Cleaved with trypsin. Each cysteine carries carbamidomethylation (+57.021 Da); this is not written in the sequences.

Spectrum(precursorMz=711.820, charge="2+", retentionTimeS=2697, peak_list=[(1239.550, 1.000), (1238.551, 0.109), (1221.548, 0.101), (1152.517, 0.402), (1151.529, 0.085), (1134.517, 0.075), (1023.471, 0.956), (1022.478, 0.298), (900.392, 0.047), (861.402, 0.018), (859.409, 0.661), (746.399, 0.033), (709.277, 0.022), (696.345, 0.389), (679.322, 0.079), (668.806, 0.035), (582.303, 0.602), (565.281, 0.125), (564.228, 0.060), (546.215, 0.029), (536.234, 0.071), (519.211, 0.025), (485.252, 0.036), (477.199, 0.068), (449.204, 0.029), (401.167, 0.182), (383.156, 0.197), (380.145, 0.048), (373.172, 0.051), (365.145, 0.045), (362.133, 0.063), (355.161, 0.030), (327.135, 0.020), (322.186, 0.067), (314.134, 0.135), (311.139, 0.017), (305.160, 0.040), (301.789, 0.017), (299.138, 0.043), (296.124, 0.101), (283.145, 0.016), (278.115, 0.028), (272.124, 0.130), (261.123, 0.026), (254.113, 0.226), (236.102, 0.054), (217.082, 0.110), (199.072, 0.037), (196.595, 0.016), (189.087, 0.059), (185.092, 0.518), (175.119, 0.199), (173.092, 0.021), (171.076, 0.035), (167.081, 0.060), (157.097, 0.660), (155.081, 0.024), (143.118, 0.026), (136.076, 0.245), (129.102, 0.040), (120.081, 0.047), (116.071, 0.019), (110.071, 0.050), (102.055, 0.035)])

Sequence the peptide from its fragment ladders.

The precursor appears at m/z 711.820 with charge 2+; its neutral mass is 1421.625 Da.

Stepping through the y ions from the C-terminus, beginning from water plus a proton (19.018):
y1 175.119: +156.101 = R
y2 322.186: +147.067 = F
y3 485.252: +163.066 = Y
y4 582.303: +97.051 = P
y5 696.345: +114.042 = N
y6 859.409: +163.064 = Y
y7 1022.478: +163.069 = Y
y9 1238.551: +216.073 = a gap that may be D + T, or E + S (this step gives no order)
Final y -> MH+: 184.08 = a gap that may be P + S (this step gives no order)

The b-ion series, read from the N-terminus, with a start of 1.007 (one proton):
b2 185.092: +184.085 = a gap that may be P + S (this step gives no order)
b3 272.124: +87.032 = S
b4 401.167: +129.043 = E
b5 564.228: +163.061 = Y

What the steps support is <gap 184.085>SEYYNPYFR; they leave the rest open.

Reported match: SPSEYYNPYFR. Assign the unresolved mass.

- SP: calculated 184.085, observed 184.085
Calculated mass 1421.625 Da; observed 1421.625 Da.

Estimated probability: 0.99
Fragment ions: 175.119 y1 +R; 322.186 y2 +F; 485.252 y3 +Y; 582.303 y4 +P; 696.345 y5 +N; 859.409 y6 +Y; 1022.478 y7 +Y; 1238.551 y9 +SE; 185.092 b2 +SP; 272.124 b3 +S; 401.167 b4 +E; 564.228 b5 +Y; 305.160 y2-NH3; 565.281 y4-NH3; 679.322 y5-NH3; 167.081 b2-H2O; 254.113 b3-H2O; 383.156 b4-H2O; 546.215 b5-H2O; 709.277 b6-H2O; 157.097 a2; 373.172 a4; 536.234 a5; 189.087 int(SE-CO); 199.072 int(SE-H2O); 217.082 int(SE); 261.123 int(PY); 278.115 int(YN); 283.145 int(YF-CO); 296.124 int(PSE-H2O); 299.138 int(YY-CO); 311.139 int(YF); 314.134 int(PSE); 327.135 int(YY); 362.133 int(SEY-H2O); 380.145 int(SEY); 477.199 int(PSEY); 102.055 immonium E; 120.081 immonium F; 136.076 immonium Y